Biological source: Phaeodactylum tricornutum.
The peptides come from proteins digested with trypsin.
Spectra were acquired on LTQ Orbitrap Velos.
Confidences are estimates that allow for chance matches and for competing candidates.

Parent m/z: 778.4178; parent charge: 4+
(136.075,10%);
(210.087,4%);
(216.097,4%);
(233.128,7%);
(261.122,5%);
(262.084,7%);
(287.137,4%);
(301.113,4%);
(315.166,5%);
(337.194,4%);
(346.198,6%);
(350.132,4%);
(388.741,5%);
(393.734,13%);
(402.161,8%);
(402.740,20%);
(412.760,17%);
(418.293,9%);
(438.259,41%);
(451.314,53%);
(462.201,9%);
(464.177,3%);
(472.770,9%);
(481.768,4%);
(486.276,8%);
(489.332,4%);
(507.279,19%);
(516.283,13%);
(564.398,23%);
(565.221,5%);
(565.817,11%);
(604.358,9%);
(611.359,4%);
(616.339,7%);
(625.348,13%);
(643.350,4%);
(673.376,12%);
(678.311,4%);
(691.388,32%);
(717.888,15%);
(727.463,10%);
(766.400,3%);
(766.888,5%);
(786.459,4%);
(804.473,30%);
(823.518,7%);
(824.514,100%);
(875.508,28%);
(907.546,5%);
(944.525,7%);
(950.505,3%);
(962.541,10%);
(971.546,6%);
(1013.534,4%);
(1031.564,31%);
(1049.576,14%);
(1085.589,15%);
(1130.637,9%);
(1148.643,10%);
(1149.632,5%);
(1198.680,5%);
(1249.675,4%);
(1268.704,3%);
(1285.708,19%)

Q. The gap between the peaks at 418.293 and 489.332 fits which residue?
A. The step is 71.039; alanine (A) has residue mass 71.037 and matches it.

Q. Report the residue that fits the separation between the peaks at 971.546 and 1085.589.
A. A residue mass of 114.043, that of asparagine (N), matches the observed gap of 114.043.

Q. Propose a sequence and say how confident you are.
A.
1. [+304.2054]-LADSIASSVTNADYISLNM[+15.9949]PYIK[+304.2054]	99%

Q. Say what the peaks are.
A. 136.08 -> imm(Y); 216.10 -> int. TN; 233.13 -> int. PY-CO; 261.12 -> int. PY; 262.08 -> int. NM[+15.9949]; 301.11 -> int. NAD; 315.17 -> int. VTN; 350.13 -> int. ADY; 402.16 -> int. TNAD; 412.76 -> y4(2+); 418.29 -> b1; 451.31 -> y1; 462.20 -> int. SLNM[+15.9949]; 464.18 -> int. NADY; 486.28 -> y5(2+); 489.33 -> b2; 564.40 -> y2; 604.36 -> b3; 611.36 -> y8-CH4SO(2+); 643.35 -> y8(2+); 673.38 -> b4-H2O; 691.39 -> b4; 727.46 -> y3; 786.46 -> b5-H2O; 804.47 -> b5; 824.51 -> y4; 875.51 -> b6; 907.55 -> y5-CH4SO; 944.53 -> b7-H2O; 962.54 -> b7; 971.55 -> y5; 1031.56 -> b8-H2O; 1049.58 -> b8; 1085.59 -> y6; 1130.64 -> b9-H2O; 1148.64 -> b9; 1198.68 -> y7; 1249.68 -> b10; 1285.71 -> y8

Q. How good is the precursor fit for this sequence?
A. Taking 778.4189 as the calculated m/z, the error equals -1.5 ppm.

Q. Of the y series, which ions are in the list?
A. y1, y2, y3, y4, y5, y6, y7 and y8.

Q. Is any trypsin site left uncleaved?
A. No.

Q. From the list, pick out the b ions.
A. b1, b2, b3, b4, b5, b6, b7, b8, b9 and b10.